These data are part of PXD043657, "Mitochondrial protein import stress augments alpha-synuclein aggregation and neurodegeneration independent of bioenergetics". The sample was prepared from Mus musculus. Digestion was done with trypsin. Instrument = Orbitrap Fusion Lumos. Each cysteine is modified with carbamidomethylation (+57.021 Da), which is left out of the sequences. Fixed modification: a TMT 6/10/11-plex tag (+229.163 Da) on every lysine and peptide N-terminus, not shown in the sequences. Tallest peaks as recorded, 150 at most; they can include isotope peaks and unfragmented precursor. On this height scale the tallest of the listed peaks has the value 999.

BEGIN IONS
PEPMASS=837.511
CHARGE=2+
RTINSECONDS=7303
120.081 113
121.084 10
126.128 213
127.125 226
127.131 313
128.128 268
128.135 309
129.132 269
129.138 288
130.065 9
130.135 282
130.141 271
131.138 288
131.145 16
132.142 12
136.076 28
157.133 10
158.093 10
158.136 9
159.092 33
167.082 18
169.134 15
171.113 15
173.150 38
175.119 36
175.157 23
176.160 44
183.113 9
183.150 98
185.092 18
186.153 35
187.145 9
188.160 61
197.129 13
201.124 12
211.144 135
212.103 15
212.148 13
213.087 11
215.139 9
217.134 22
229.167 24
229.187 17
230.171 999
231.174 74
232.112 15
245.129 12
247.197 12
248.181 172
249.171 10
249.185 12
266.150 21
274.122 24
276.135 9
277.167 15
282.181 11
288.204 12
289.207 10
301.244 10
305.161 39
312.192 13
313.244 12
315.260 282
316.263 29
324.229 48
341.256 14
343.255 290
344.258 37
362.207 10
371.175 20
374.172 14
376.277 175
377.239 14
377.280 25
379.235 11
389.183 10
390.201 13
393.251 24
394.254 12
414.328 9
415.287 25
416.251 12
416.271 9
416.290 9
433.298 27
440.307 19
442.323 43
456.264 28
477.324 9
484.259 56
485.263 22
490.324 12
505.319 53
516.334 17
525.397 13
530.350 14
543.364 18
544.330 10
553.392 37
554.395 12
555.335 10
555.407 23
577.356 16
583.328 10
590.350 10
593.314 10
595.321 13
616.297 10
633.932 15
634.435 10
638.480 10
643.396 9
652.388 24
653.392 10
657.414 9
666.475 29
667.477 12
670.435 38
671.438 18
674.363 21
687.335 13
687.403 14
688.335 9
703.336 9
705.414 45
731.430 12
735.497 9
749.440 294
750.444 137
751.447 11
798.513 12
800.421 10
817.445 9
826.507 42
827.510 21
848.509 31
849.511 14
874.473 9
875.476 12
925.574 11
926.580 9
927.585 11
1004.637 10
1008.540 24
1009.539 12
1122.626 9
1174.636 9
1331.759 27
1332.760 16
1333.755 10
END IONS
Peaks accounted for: 376.277: y1+, 505.319: y2+, 652.388: y3+, 749.440: y4+, 848.509: y5+, 1008.540: y6+, 1331.759: y9+, 343.255: b1+, 440.307: b2+, 553.392: b3+, 666.475: b4+, 826.507: b5+, 925.574: b6+, 731.430: y4-H2O+, 315.260: a1+, 525.397: a3+, 638.480: a4+, 798.513: a5+, 324.229: internal PLL, 374.172: internal PFE, 484.259: internal PLLC, 583.328: internal PLLCV, 120.081: F immonium, 230.171: cleaved tag, 126.128: reporter, 127.125: reporter, 127.131: reporter, 128.128: reporter, 128.135: reporter, 129.132: reporter, 129.138: reporter, 130.135: reporter, 130.141: reporter, 131.138: reporter, 131.145: reporter, 121.084: F immonium iso1, 132.142: reporter iso1, 231.174: cleaved tag iso1, 316.263: a1+ iso1, 344.258: b1+ iso1, 377.280: y1+ iso1, 485.263: internal PLLC iso1, 554.395: b3+ iso1, 653.392: y3+ iso1, 667.477: b4+ iso1, 750.444: y4+ iso1, 751.447: y4+ iso2, 827.510: b5+ iso1, 849.511: y5+ iso1, 926.580: b6+ iso1, 927.585: b6+ iso2, 1009.539: y6+ iso1, 1332.760: y9+ iso1, 1333.755: y9+ iso2
Assignment: IPLLCVPFEK - 0.99
PTMs: only the fixed ones; Calculated monoisotopic mass: 1672.9992 Da; Cleavages seen: 9 of 9; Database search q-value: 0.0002; Protein: Trafficking protein particle complex subunit 9 (Trappc9, Q3U0M1); Location: 175-184; Stretches of unproven order: none